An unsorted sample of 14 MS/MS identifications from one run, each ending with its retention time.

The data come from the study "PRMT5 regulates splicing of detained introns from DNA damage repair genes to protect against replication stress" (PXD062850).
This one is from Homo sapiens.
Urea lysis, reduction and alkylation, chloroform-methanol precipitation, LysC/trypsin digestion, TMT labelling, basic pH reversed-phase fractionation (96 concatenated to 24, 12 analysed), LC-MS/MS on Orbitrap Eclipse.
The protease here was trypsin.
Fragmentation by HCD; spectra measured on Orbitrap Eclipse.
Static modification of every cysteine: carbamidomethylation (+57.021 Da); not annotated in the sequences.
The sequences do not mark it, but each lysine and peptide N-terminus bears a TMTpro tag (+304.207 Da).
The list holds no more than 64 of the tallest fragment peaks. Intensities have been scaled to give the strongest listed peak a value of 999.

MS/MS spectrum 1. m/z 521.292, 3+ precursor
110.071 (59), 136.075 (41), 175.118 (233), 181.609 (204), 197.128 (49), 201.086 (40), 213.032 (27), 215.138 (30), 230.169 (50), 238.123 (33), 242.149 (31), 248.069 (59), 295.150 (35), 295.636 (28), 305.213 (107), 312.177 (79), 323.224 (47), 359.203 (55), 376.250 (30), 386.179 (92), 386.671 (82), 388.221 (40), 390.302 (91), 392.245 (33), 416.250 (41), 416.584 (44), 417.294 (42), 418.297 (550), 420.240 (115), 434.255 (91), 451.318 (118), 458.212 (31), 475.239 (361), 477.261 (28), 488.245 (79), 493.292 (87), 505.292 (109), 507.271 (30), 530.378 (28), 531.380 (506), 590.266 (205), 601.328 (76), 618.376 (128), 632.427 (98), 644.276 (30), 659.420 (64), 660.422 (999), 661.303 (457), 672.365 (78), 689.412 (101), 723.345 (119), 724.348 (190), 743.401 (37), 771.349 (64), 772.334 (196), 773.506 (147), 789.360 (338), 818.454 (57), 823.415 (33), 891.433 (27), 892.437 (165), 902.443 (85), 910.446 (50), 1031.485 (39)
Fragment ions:
  660.422 b(3)+
  418.297 b(1)+
  531.380 b(2)+
  661.303 y(5)+
  475.239 y(3)+
  789.360 y(6)+
  175.118 y(1)+
  590.266 y(4)+
  772.334 y(6)-NH3+
  773.506 b(4)+
  305.213 tag ion
  632.427 a(3)+
  386.179 y(6)-H2O++
  390.302 a(1)+
  902.443 y(7)+
  386.671 y(6)-NH3++
  312.177 y(2)+
  771.349 y(6)-H2O+
  110.071 imm H
  136.075 imm Y
  1031.485 y(8)+
  295.150 y(2)-NH3+
  238.123 y(3)++
  242.149 int(IQ)
  458.212 y(3)-NH3+
  644.276 y(5)-NH3+
  295.636 y(4)++
Peptide call: LLEIQADYHR
Posterior probability: 0.99
Eluted at 25.5 min

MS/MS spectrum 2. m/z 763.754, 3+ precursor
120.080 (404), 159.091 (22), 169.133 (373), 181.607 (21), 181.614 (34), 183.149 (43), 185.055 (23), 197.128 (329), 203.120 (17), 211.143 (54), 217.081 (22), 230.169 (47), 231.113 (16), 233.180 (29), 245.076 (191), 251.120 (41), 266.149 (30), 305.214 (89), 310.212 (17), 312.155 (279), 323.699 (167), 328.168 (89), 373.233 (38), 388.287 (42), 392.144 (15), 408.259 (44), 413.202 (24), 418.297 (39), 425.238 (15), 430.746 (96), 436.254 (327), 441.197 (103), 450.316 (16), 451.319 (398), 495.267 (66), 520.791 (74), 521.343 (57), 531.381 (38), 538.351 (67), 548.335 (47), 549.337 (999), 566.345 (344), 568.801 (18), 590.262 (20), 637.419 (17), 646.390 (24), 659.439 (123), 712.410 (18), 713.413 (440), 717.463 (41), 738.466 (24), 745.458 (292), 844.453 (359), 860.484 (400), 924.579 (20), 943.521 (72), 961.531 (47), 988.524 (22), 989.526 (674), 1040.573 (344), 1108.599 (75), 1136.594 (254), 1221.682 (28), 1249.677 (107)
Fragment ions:
  549.337 b(2)+
  989.526 b(6)+
  713.413 y(3)+
  120.080 imm F
  860.484 b(5)+
  451.319 y(1)+
  169.133 int(PV-CO)
  844.453 y(4)+
  566.345 y(2)+
  1040.573 y(6)+
  197.128 int(PV)
  436.254 b(1)+
  745.458 b(4)+
  312.155 int(PVD)
  1136.594 b(7)+
  245.076 int(DE)
  1249.677 b(8)+
  441.197 int(PVDE)
  328.168 int(PVM)
  305.214 tag ion
  1108.599 a(7)+
  520.791 y(6)++
  943.521 y(5)+
  521.343 a(2)+
  211.143 int(LP)
  548.335 y(2)-H2O+
  961.531 a(6)+
  408.259 a(1)+
  183.149 int(LP-CO)
  717.463 a(4)+
  1221.682 a(8)+
  646.390 b(3)+
  217.081 int(DE-CO)
  590.262 int(PVMFD)
  310.212 int(LPV)
  392.144 int(DEF)
  425.238 int(LPVD)
Peptide call: MLPVDEFLPVMFDK
Posterior probability: 0.99
Eluted at 86.5 min

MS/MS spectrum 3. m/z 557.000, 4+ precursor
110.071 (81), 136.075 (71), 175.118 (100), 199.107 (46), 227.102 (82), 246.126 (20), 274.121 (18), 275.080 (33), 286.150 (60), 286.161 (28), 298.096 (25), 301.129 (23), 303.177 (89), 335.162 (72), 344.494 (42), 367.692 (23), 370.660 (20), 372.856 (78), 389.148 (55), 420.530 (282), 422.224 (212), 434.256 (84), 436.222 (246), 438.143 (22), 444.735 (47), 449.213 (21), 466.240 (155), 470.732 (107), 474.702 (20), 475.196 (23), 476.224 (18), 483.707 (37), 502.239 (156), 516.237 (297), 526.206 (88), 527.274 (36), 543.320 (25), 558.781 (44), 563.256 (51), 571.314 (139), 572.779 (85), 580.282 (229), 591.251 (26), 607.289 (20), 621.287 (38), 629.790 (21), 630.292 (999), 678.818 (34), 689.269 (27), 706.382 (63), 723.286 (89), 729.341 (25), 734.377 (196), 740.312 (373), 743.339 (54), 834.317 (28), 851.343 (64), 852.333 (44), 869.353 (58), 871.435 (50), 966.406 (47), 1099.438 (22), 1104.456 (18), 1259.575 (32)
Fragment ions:
  630.292 b(7)++
  740.312 y(5)+
  516.237 b(5)++
  420.530 b(7)+++
  436.222 b(4)++
  580.282 y(4)+
  734.377 b(3)+
  466.240 y(3)+
  571.314 b(2)+
  175.118 y(1)+
  723.286 y(5)-NH3+
  303.177 y(2)+
  526.206 int(HCLD)
  572.779 b(6)++
  434.256 b(1)+
  227.102 int(PE)
  110.071 imm H
  136.075 imm Y
  851.343 y(6)-H2O+
  706.382 a(3)+
  286.150 y(2)-NH3+
  869.353 y(6)+
  389.148 int(CLD)
  743.339 b(9)++
  563.256 y(4)-NH3+
  871.435 b(4)+
  966.406 y(7)+
  199.107 int(PE-CO)
  852.333 y(6)-NH3+
  344.494 b(5)+++
  621.287 b(7)-H2O++
  483.707 y(7)++
  678.818 b(8)++
  275.080 int(CN)
  1259.575 b(7)+
  286.161 b(2)++
  543.320 a(2)+
  298.096 int(HC)
  367.692 b(3)++
  301.129 int(HY)
  475.196 y(7)-NH3++
  438.143 int(CNY)
  449.213 y(3)-NH3+
  370.660 y(5)++
  246.126 int(CL-CO)
  474.702 y(7)-H2O++
  274.121 int(CL)
Peptide call: EHYHCLDPECNYQR
Posterior probability: 0.99
Eluted at 7.9 min

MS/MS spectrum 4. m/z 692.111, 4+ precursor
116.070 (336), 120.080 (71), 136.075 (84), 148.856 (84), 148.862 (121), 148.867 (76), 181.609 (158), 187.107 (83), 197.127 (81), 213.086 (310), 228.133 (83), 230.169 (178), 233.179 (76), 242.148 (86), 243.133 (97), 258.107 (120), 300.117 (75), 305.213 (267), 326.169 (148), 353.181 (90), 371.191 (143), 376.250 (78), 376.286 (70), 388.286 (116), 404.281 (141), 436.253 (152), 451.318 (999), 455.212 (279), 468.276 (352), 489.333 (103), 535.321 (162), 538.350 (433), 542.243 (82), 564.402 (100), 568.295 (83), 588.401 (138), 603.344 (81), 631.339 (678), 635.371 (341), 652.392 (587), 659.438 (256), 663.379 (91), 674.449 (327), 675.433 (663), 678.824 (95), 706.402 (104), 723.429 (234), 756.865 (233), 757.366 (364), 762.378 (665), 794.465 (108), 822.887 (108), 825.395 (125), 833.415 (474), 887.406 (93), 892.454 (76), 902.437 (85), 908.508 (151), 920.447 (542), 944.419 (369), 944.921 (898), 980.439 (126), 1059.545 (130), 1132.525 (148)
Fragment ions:
  451.318 y(1)+
  631.339 b(2)+
  762.378 b(3)+
  652.392 y(3)+
  920.447 b(5)+
  833.415 b(4)+
  538.350 y(2)+
  468.276 b(1)+
  635.371 y(3)-NH3+
  213.086 int(PD)
  455.212 int(PDLE)
  305.213 tag ion
  723.429 y(4)+
  908.508 y(6)+
  1132.525 b(7)+
  326.169 int(PDL)
  371.191 int(EIQ)
  258.107 int(QE)
  794.465 y(5)+
  706.402 y(4)-NH3+
  243.133 int(LE)
  353.181 int(EIQ-H2O)
  242.148 int(IQ)
  902.437 b(5)-H2O+
  136.075 imm Y
  568.295 int(PDLEI)
  228.133 int(IN)
  603.344 a(2)+
  892.454 a(5)+
  300.117 int(SPD)
Peptide call: YYMASPDLEIQEINAANSK
Posterior probability: 0.99
Eluted at 55.4 min

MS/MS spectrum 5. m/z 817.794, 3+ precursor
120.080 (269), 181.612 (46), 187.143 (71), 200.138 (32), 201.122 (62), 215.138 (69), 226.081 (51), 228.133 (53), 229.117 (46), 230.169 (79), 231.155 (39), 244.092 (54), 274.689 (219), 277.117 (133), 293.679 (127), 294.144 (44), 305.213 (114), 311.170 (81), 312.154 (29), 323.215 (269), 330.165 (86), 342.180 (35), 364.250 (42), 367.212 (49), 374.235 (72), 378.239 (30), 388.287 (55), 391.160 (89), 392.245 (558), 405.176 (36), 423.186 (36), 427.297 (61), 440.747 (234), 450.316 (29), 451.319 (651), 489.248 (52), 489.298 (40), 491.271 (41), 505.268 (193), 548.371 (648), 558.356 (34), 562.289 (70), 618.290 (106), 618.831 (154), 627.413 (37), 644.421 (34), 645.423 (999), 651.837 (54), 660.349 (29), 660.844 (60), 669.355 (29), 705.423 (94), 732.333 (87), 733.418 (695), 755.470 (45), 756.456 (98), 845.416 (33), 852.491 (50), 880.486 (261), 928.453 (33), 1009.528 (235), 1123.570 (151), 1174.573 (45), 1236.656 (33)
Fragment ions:
  645.423 y(3)+
  733.418 b(4)+
  451.319 y(1)+
  548.371 y(2)+
  392.245 b(1)+
  120.080 imm F
  323.215 y(3)++
  880.486 b(5)+
  1009.528 b(6)+
  274.689 y(2)++
  1123.570 b(7)+
  277.117 int(FE)
  305.213 tag ion
  618.290 int(PPFFE)
  756.456 y(4)-NH3+
  705.423 a(4)+
  391.160 int(FEN)
  732.333 int(PPFFEN)
  330.165 int(TLD)
  187.143 int(LT-CO)
  215.138 int(LT)
  201.122 int(LD-CO)
  244.092 int(EN)
  228.133 int(NL)
  489.248 int(PPFF)
  226.081 int(EN-H2O)
  852.491 a(5)+
  229.117 int(LD)
  755.470 y(4)-H2O+
  364.250 a(1)+
  489.298 b(2)+
  627.413 y(3)-H2O+
  342.180 int(PPF)
  558.356 a(3)+
  1236.656 b(8)+
  200.138 int(NL-CO)
  312.154 int(TLD-H2O)
Peptide call: SPPFFENLTLDLQPPK
Posterior probability: 0.99
Eluted at 85.4 min

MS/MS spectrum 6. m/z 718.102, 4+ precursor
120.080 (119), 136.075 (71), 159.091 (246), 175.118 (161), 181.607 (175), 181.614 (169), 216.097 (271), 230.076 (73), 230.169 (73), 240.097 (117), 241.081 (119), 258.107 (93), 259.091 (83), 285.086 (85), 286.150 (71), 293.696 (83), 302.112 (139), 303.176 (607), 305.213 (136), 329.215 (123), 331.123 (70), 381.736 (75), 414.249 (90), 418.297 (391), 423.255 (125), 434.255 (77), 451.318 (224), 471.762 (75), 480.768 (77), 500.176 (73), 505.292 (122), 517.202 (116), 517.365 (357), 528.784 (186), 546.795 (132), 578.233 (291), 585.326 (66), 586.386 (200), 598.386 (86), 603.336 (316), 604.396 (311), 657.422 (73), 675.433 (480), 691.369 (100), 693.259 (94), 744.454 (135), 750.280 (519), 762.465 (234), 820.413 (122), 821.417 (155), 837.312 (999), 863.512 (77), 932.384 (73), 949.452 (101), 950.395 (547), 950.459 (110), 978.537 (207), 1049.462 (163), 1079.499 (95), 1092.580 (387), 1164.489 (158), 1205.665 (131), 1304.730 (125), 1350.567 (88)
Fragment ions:
  837.312 y(7)+
  303.176 y(2)+
  950.395 y(8)+
  750.280 y(6)+
  675.433 b(4)+
  418.297 b(1)+
  1092.580 b(8)+
  517.365 b(2)+
  604.396 b(3)+
  578.233 y(4)+
  216.097 int(SQ)
  159.091 imm W
  762.465 b(5)+
  978.537 b(7)+
  586.386 b(3)-H2O+
  1049.462 y(9)+
  175.118 y(1)+
  1164.489 y(10)+
  302.112 int(WD)
  305.213 tag ion
  744.454 b(5)-H2O+
  1205.665 b(9)+
  1304.730 b(10)+
  517.202 int(SQWD)
  693.259 y(5)+
  1350.567 y(11)+
  863.512 b(6)+
  230.076 int(DN)
  657.422 b(4)-H2O+
  932.384 y(8)-H2O+
  286.150 y(2)-NH3+
  331.123 int(TDN)
Peptide call: LVSASTDNIVSQWDVLSGDCDQR
Posterior probability: 0.99
Eluted at 71.9 min

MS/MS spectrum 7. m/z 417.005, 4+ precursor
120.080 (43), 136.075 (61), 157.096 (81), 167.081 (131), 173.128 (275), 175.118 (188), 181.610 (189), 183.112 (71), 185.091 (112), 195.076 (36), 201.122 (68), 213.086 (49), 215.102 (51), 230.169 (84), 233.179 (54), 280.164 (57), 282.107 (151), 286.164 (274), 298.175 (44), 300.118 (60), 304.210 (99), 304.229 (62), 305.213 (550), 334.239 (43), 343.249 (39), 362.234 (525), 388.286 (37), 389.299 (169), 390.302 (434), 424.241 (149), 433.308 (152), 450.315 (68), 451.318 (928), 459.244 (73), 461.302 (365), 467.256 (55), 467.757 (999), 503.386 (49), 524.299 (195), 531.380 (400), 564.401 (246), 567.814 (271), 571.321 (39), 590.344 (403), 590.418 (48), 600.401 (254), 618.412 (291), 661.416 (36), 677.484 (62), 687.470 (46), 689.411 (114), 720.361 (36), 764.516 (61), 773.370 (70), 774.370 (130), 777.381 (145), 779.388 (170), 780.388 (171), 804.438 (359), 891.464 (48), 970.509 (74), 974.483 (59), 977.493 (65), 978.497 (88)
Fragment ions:
  451.318 y(1)+
  305.213 tag ion
  362.234 b(1)+
  590.344 b(3)+
  461.302 b(2)+
  804.438 b(5)+
  564.401 y(2)+
  433.308 a(2)+
  282.107 int(DPS-H2O)
  689.411 b(4)+
  970.509 b(7)-H2O+
  677.484 y(3)+
  764.516 y(4)+
  300.118 int(DPS)
  280.164 int(PSL-H2O)
  298.175 int(PSL)
  334.239 a(1)+
  661.416 a(4)+
Peptide call: GVEVDPSLIK
Posterior probability: 0.99
Eluted at 38.7 min

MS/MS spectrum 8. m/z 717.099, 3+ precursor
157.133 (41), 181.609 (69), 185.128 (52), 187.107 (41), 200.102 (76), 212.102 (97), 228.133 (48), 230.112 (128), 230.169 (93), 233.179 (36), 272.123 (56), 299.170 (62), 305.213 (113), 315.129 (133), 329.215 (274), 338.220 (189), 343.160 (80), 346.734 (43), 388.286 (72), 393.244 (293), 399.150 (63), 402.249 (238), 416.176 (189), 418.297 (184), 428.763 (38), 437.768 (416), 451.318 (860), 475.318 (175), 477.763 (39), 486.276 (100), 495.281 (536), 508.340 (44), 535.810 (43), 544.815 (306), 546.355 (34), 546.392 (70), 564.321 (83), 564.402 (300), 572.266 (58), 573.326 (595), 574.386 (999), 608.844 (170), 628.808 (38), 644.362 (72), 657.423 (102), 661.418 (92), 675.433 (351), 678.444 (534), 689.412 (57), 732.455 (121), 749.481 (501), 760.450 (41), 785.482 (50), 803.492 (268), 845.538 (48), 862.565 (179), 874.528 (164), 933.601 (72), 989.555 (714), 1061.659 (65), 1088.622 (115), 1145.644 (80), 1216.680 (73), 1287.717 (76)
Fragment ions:
  574.386 b(3)+
  451.318 y(1)+
  989.555 b(7)+
  678.444 y(3)+
  749.481 y(4)+
  675.433 b(4)+
  564.402 y(2)+
  803.492 b(5)+
  416.176 int(TQAD)
  418.297 b(1)+
  862.565 y(5)+
  475.318 b(2)+
  874.528 b(6)+
  315.129 int(QAD)
  230.112 int(TQ)
  732.455 y(4)-NH3+
  1088.622 b(8)+
  305.213 tag ion
  657.423 b(4)-H2O+
  212.102 int(TQ-H2O)
  661.418 y(3)-NH3+
  343.160 int(ADVG)
  1145.644 b(9)+
  200.102 int(QA)
  1287.717 b(11)+
  1216.680 b(10)+
  933.601 y(6)+
  546.392 a(3)+
  1061.659 y(8)+
  299.170 int(LAN)
  272.123 int(DVG)
  185.128 int(AL)
  785.482 b(5)-H2O+
  228.133 int(NL)
  845.538 y(5)-NH3+
  157.133 int(AL-CO)
Peptide call: LGVTQADVGAALANLK
Posterior probability: 0.99
Eluted at 69.6 min

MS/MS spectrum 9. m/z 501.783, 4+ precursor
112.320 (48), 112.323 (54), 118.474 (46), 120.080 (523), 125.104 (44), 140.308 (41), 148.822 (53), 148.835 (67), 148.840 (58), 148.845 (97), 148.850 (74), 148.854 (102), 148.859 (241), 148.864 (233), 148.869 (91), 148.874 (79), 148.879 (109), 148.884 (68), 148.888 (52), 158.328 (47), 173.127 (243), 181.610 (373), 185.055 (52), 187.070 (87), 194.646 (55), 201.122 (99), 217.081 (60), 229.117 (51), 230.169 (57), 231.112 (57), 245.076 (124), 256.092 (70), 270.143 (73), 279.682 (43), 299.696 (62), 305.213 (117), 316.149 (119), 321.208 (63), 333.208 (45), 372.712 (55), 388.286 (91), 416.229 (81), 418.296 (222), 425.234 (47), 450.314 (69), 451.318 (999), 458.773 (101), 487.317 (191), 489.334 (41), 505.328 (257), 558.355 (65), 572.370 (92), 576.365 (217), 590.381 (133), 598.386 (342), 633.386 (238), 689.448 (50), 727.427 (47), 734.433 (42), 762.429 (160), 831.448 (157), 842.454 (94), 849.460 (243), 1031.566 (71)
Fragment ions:
  451.318 y(1)+
  120.080 imm F
  598.386 y(2)+
  505.328 b(2)+
  173.127 int(SI-CO)
  849.460 b(6)+
  633.386 b(4)+
  418.296 b(1)+
  576.365 b(3)+
  487.317 b(2)-H2O+
  762.429 b(5)+
  831.448 b(6)-H2O+
  245.076 int(DE)
  316.149 int(SLD)
  305.213 tag ion
  201.122 int(SI)
  842.454 y(4)+
  187.070 int(GE)
  1031.566 b(8)-H2O+
  558.355 b(3)-H2O+
  299.696 y(2)++
  217.081 int(ES)
  229.117 int(LD)
  727.427 y(3)+
  734.433 a(5)+
Peptide call: LSAGESISLDEFK
Posterior probability: 0.99
Eluted at 55.6 min

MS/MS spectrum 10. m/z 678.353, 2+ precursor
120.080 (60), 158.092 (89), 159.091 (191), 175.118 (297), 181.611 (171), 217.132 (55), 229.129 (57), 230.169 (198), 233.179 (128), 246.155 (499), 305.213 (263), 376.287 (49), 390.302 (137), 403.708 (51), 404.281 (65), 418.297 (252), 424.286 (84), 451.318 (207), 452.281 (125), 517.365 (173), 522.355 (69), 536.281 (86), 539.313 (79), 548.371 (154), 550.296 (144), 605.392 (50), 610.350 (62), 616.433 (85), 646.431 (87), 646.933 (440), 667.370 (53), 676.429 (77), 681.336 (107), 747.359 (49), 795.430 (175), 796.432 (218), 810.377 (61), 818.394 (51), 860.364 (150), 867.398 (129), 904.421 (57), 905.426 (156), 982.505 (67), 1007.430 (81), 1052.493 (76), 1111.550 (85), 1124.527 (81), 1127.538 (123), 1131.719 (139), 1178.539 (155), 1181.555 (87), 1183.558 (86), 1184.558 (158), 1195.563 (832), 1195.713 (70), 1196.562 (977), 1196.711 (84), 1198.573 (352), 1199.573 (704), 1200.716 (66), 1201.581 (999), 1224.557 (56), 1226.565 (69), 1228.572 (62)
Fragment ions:
  246.155 y(2)+
  175.118 y(1)+
  305.213 tag ion
  159.091 imm W
  795.430 b(5)+
  452.281 b(1)+
  158.092 y(1)-NH3+
  424.286 a(1)+
  539.313 b(2)+
  610.350 b(3)+
  120.080 imm F
  904.421 y(8)+
  229.129 y(2)-NH3+
  667.370 b(4)+
Peptide call: FSAGQWEAR
Posterior probability: 0.99
Eluted at 18.3 min

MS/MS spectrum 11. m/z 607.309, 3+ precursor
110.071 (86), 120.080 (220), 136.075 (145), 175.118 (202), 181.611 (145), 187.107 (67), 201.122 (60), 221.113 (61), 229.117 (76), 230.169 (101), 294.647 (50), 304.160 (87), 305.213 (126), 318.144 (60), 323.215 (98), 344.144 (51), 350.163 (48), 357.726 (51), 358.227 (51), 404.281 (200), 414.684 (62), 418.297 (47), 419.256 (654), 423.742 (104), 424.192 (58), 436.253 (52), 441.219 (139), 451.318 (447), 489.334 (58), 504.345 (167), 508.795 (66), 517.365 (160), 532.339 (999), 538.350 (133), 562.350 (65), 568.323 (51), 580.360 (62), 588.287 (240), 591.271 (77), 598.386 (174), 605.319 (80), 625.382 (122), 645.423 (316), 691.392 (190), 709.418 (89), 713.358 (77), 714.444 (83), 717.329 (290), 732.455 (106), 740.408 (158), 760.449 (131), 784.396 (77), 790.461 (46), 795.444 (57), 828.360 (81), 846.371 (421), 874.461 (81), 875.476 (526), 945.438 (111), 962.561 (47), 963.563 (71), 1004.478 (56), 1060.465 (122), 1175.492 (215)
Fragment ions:
  532.339 b(2)+
  419.256 b(1)+
  875.476 b(5)+
  846.371 y(6)+
  645.423 b(3)+
  717.329 y(5)+
  588.287 y(4)+
  120.080 imm F
  1175.492 y(9)+
  175.118 y(1)+
  504.345 a(2)+
  441.219 y(3)+
  760.449 b(4)+
  305.213 tag ion
  1060.465 y(8)+
  945.438 y(7)+
  732.455 a(4)+
  304.160 y(2)+
  110.071 imm H
  828.360 y(6)-H2O+
  229.117 int(LD)
  414.684 y(6)-H2O++
  221.113 y(3)++
  201.122 int(LD-CO)
  424.192 y(3)-NH3+
  344.144 int(LDD)
  294.647 y(4)++
  350.163 y(5)-H2O++
Peptide call: NLLDDVEEFHER
Posterior probability: 0.99
Eluted at 41.9 min

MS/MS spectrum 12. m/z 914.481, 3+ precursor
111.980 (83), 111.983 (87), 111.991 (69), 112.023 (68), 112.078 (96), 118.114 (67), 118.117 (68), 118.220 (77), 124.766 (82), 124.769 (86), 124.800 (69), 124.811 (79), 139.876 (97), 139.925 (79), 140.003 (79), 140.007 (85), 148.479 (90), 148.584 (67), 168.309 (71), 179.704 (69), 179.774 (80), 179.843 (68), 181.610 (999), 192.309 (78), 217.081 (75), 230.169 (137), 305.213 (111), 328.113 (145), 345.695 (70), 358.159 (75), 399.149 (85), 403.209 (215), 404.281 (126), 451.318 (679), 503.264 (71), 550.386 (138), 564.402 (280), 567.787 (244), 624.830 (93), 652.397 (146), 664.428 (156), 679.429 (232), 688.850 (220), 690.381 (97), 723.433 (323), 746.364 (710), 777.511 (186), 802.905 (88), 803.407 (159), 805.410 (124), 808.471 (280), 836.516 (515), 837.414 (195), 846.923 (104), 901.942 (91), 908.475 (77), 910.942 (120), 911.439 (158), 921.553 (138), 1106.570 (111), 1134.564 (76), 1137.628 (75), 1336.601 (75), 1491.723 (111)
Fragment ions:
  746.364 b(10)++
  451.318 y(1)+
  564.402 y(2)+
  808.471 y(4)+
  567.787 b(7)++
  679.429 y(3)+
  688.850 b(9)++
  403.209 b(4)++
  837.414 b(12)-H2O++
  803.407 b(11)++ isotope
  911.439 b(13)++ isotope
  921.553 y(5)+
  805.410 b(4)+
  910.942 b(13)++
  1106.570 a(7)+
  1491.723 b(10)+
  305.213 tag ion
  690.381 b(3)+
  901.942 b(13)-H2O++
  802.905 b(11)++
  908.475 p-H2O+++
  1134.564 b(7)+
  358.159 int(LED)
  1137.628 y(7)+
  217.081 int(SE)
  503.264 b(6)++
  345.695 b(3)++
Peptide call: RNDDISELEDLSELEDLK
Posterior probability: 0.99
Eluted at 66.7 min

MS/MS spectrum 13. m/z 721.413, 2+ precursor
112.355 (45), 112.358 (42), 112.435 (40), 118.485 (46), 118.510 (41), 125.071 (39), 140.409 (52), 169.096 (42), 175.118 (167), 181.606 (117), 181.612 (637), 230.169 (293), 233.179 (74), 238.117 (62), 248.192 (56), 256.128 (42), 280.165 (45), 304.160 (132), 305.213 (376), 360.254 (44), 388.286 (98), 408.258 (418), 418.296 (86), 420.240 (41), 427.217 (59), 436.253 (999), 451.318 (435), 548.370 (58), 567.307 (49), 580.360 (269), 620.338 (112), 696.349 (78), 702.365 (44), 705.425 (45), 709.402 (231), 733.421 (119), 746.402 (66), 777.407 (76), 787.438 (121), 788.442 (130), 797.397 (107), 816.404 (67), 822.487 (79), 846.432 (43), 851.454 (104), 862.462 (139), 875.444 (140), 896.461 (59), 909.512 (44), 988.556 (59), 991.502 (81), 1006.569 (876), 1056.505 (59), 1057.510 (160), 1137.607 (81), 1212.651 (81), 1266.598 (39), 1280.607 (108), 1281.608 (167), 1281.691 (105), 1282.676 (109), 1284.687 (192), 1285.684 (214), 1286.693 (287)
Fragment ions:
  436.253 b(1)+
  1006.569 y(6)+
  451.318 y(1)+
  408.258 a(1)+
  305.213 tag ion
  580.360 y(2)+
  709.402 y(3)+
  862.462 b(5)+
  733.421 b(4)+
  620.338 b(3)+
  991.502 b(6)+
  822.487 y(4)+
  427.217 int(PSIE)
  988.556 y(6)-H2O+
  705.425 a(4)+
  909.512 y(5)+
Peptide call: MPSIEEK
Posterior probability: 0.99
Eluted at 21.1 min

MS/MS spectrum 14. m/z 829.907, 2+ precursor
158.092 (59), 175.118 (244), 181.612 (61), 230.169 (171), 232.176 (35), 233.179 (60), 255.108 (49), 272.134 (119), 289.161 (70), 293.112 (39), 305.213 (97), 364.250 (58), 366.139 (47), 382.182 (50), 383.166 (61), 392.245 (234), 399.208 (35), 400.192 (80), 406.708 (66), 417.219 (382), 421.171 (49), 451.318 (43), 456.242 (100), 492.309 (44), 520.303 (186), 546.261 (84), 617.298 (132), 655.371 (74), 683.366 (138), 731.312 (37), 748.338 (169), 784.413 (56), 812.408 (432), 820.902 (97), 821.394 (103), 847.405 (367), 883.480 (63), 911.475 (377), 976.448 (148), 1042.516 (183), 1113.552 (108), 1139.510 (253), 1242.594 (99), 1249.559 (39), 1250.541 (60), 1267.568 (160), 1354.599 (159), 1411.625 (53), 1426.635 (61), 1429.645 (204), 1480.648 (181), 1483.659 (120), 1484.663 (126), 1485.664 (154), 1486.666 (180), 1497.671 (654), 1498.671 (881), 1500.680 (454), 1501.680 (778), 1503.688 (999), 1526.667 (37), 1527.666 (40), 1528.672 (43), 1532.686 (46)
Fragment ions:
  812.408 b(4)+
  417.219 y(3)+
  911.475 b(5)+
  847.405 y(7)+
  1139.510 y(9)+
  175.118 y(1)+
  392.245 b(1)+
  520.303 b(2)+
  1042.516 b(6)+
  748.338 y(6)+
  1267.568 y(10)+
  976.448 y(8)+
  683.366 b(3)+
  617.298 y(5)+
  272.134 y(2)-NH3+
  1113.552 b(7)+
  821.394 p-NH3++
  1242.594 b(8)+
  305.213 tag ion
  820.902 p-H2O++
  546.261 y(4)+
  400.192 y(3)-NH3+
  655.371 a(3)+
  289.161 y(2)+
  883.480 a(5)+
  1250.541 y(10)-NH3+
  158.092 y(1)-NH3+
  364.250 a(1)+
  784.413 a(4)+
  421.171 int(QYE)
  492.309 a(2)+
  293.112 int(YE)
  1249.559 y(10)-H2O+
  731.312 y(6)-NH3+
  399.208 y(3)-H2O+
Peptide call: SQYEVMAEQNR
Posterior probability: 0.99
Eluted at 9.6 min